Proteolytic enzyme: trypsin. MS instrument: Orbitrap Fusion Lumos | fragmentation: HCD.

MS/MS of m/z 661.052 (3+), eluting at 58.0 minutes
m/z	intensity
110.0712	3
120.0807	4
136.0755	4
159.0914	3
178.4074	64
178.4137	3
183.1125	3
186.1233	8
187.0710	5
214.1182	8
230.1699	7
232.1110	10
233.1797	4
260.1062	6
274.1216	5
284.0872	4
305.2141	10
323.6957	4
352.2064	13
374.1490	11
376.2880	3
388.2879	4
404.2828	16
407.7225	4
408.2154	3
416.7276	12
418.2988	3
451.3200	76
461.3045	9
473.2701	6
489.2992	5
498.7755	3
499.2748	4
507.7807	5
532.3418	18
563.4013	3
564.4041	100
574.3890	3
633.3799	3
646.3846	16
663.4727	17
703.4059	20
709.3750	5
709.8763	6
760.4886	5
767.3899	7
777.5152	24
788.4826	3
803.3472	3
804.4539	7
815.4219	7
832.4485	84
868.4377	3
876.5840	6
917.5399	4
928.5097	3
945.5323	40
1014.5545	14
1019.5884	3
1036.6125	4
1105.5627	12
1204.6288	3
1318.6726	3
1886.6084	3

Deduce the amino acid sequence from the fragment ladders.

Neutral mass 1980.134 Da (precursor m/z 661.052, 3+).

y fragments, read from the C-terminus, starting with one water and one proton (19.018):
y1 451.3200: +432.3022 = K(+304.21)
y2 564.4041: +113.0841 = L/I
y3 663.4727: +99.0686 = V
y4 777.5152: +114.0425 = N
y5 876.5840: +99.0688 = V
y6 1036.6125: +160.0285 = C(+57.02)
From the end of the y ladder to the whole peptide (MH+): 944.53 = an unassigned stretch

b ladder as read from the N-terminus, with a proton (1.007) as the base:
b1 404.2828: +403.2755 = V with the terminal +304.21
b2 461.3045: +57.0217 = G
b3 532.3418: +71.0373 = A
b4 646.3846: +114.0428 = N
b5 703.4059: +57.0213 = G
b6 832.4485: +129.0426 = E
b7 945.5323: +113.0838 = L/I
b8 1105.5627: +160.0304 = C(+57.02)
b9 1204.6288: +99.0661 = V
b10 1318.6726: +114.0438 = N
MH+ - H2O - last b ion: 644.46 = an unassigned stretch

Calculated mass 1980.132 Da; matched peptide (tmtpro)-VGANGEIC(cam)VNVLK(tmtpro). The masses do not tell L from I, so that choice is not read from the ladders.

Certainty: 99%
Explained peaks: int. VN-CO = 186.1233 | int. GE = 187.0710 | int. VN = 214.1182 | int. C(cam)V-CO = 232.1110 | int. C(cam)V = 260.1062 | int. IC(cam) = 274.1216 | cleaved tag = 305.2141 | int. C(cam)VN = 374.1490 | a1 = 376.2880 | b1 = 404.2828 | y1 = 451.3200 | b2 = 461.3045 | b3 = 532.3418 | y2 = 564.4041 | b4 = 646.3846 | y3 = 663.4727 | b5 = 703.4059 | y4-NH3 = 760.4886 | y4 = 777.5152 | a6 = 804.4539 | b6-NH3 = 815.4219 | b6 = 832.4485 | y5 = 876.5840 | a7 = 917.5399 | b7-NH3 = 928.5097 | b7 = 945.5323 | y6-NH3 = 1019.5884 | y6 = 1036.6125 | b8 = 1105.5627 | b9 = 1204.6288 | b10 = 1318.6726